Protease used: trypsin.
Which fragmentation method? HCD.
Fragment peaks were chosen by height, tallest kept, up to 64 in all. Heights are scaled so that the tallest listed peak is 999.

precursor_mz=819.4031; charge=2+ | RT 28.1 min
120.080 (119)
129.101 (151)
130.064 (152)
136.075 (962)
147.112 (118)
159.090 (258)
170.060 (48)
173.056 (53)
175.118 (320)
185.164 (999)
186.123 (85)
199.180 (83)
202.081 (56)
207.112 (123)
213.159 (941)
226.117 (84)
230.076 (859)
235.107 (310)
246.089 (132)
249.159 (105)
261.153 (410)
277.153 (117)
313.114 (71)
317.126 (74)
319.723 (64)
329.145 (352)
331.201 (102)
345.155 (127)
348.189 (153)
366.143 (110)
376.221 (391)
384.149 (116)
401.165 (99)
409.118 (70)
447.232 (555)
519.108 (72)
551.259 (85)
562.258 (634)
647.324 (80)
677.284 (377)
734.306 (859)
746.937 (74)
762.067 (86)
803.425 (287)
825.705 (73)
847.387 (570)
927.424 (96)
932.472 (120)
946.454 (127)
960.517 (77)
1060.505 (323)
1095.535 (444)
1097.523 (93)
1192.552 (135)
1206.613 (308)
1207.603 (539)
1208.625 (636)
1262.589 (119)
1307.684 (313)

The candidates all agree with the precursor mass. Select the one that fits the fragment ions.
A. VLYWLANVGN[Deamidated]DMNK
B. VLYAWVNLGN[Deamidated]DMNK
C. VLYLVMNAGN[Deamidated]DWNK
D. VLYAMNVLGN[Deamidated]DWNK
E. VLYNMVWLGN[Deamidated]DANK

D (VLYAMNVLGN[Deamidated]DWNK). The b and y ion matches total 5 for A, 5 for B, 9 for C, 12 for D and 6 for E.

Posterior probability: 0.98
Annotation: y1 (147.112) | y2 (261.153) | y3 (447.232) | y4 (562.258) | y5 (677.284) | y6 (734.306) | y7 (847.387) | y8 (946.454) | y9 (1060.505) | y11 (1262.589) | b2 (213.159) | b3 (376.221) | y1-H2O (129.101) | a2 (185.164) | GN[Deamidated] internal (173.056) | YA-CO internal (207.112) | YA internal (235.107) | MN internal (246.089) | LY-CO internal (249.159) | LY internal (277.153) | AMN internal (317.126) | MNV internal (345.155) | LYA internal (348.189) | YAM internal (366.143) | LGN[Deamidated]D internal (401.165) | immonium Y (136.075) | immonium W (159.090)